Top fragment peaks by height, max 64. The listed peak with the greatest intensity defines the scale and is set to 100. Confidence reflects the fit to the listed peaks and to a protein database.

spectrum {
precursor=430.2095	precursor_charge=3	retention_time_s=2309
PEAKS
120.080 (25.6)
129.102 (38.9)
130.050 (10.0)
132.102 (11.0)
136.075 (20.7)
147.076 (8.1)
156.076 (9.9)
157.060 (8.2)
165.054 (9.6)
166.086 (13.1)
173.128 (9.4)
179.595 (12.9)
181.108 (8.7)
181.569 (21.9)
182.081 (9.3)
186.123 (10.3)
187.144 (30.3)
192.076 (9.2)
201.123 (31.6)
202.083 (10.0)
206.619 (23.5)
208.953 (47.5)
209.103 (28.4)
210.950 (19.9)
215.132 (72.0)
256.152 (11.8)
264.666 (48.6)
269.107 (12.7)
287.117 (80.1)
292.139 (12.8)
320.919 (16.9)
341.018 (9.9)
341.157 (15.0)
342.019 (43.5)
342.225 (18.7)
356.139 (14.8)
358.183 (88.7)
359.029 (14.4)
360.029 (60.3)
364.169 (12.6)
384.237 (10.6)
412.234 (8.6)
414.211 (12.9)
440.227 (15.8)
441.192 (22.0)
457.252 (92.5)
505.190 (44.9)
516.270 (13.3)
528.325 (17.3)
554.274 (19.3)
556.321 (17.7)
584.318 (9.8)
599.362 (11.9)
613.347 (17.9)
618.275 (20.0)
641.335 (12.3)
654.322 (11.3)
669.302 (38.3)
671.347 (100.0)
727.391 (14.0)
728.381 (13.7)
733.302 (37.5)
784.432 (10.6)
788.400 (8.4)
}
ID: SNRVVDLM(ox)AHM
Match confidence: 99%
Molecular formula: C52H89N17O17S2; Calculated monoisotopic mass: 1287.6064 Da; Mass error: +0.2 ppm; Explained intensity: 44%; Bond coverage: 7 of 10; Cleavage: one end was not made by the enzyme; Order taken from the database: S1-N2, M8-A9, H10-M11
Fragment ions:
* 287.117 = y2
* 505.190 = y4
* 618.275 = y5
* 733.302 = y6
* 202.083 = b2
* 358.183 = b3
* 179.595 = b3++
* 457.252 = b4
* 556.321 = b5
* 671.347 = b6
* 784.432 = b7
* 269.107 = y2-H2O
* 441.192 = y4-CH4SO
* 554.274 = y5-CH4SO
* 669.302 = y6-CH4SO
* 341.157 = b3-NH3
* 440.227 = b4-NH3
* 654.322 = b6-NH3
* 528.325 = a5
* 356.139 = internal M(ox)AH

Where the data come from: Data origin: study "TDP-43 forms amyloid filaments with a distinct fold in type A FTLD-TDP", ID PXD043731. organism=Homo sapiens. Protein cleavage by chymotrypsin. Spectra were acquired by HCD fragmentation; the instrument was Orbitrap Eclipse.